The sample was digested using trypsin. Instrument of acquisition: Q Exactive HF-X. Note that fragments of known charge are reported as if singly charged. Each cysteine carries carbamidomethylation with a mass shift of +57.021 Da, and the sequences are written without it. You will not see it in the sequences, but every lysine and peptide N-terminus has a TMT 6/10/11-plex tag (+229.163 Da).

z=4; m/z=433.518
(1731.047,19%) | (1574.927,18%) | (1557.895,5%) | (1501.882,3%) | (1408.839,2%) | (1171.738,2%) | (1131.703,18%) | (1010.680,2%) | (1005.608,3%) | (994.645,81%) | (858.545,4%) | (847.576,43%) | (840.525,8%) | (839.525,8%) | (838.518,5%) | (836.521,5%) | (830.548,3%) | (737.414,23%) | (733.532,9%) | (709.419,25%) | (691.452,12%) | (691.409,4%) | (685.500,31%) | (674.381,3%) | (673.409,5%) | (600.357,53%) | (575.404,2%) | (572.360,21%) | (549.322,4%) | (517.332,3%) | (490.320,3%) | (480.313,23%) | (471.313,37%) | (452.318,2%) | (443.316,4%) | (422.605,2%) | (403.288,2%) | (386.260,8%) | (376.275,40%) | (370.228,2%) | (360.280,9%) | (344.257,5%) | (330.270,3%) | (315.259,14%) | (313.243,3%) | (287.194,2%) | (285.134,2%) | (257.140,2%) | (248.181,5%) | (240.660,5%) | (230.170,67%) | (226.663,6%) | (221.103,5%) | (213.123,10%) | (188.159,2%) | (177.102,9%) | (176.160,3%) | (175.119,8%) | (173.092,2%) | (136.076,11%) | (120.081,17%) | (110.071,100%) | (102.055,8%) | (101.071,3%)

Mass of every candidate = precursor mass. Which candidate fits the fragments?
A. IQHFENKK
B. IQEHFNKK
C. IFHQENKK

Candidate B: IQEHFNKK.

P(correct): 0.99
Peak assignments:
imm(Q): 101.071
imm(E): 102.055
imm(H): 110.071
imm(F): 120.081
intact tag: 230.170
int HF-CO: 257.140
int HF: 285.134
a1: 315.259
y1: 376.275
a2: 443.316
b2: 471.313
a3: 572.360
b3: 600.357
a4: 709.419
y2: 733.532
b4: 737.414
y3-NH3: 830.548
y3: 847.576
y4: 994.645
y5: 1131.703
prec: 1731.047